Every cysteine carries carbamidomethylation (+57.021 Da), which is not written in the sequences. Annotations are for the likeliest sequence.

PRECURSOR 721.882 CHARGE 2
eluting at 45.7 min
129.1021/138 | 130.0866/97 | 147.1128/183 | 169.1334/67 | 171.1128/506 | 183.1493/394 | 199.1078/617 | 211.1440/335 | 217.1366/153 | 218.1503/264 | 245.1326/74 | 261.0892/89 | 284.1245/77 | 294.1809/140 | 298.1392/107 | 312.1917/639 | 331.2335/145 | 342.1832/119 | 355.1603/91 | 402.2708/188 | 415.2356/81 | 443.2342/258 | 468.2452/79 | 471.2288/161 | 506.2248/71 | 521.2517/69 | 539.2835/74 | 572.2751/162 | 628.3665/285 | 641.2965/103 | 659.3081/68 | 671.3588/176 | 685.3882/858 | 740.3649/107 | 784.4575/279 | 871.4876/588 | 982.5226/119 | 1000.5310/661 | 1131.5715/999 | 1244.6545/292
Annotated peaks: 147.11 (y1 +K), 218.15 (y2 +A), 331.23 (y3 +L), 402.27 (y4 +A), 628.37 (y6 +PE), 685.39 (y7 +G), 784.46 (y8 +V), 871.49 (y9 +S), 1000.53 (y10 +E), 1131.57 (y11 +M), 1244.65 (y12 +I), 671.36 (y13^2+ +P), 199.11 (b2 +TP), 312.19 (b3 +I), 443.23 (b4 +M), 572.28 (b5 +E), 659.31 (b6 +S), 129.10 (y1-H2O), 130.09 (y1-NH3), 982.52 (y10-H2O), 294.18 (b3-H2O), 641.30 (b6-H2O), 740.36 (b7-H2O), 171.11 (a2), 415.24 (a4), 183.15 (int(PI-CO)), 211.14 (int(PI)), 217.14 (int(IM-CO)), 245.13 (int(IM)), 261.09 (int(ME)), 284.12 (int(GPE)), 298.14 (int(PEA)), 342.18 (int(PIM)), 355.16 (int(GPEA)), 471.23 (int(PIME))
Likeliest peptide: TPIMESVGPEALAK
Est. probability: 99%
PTMs: none
Elemental formula: C63H107N15O21S
Calculated mass: 1441.7487 Da
Explained intensity: 96%
Backbone bonds with an ion: 12 of 13
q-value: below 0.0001
From protein: 3-hydroxyacyl-CoA dehydrogenase type II (Short-chain type dehydrogenase/reductase) (FRAAL3518, Q0RJZ9)
Protein positions: 197-210

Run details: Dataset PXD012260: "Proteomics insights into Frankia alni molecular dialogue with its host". The analysed material came from Frankia alni ACN14a. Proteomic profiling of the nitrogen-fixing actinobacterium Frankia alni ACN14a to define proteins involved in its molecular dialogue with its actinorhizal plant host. Experimental condition: strain: ACN14a. Enzyme used for proteolysis: trypsin. Acquired on Q Exactive.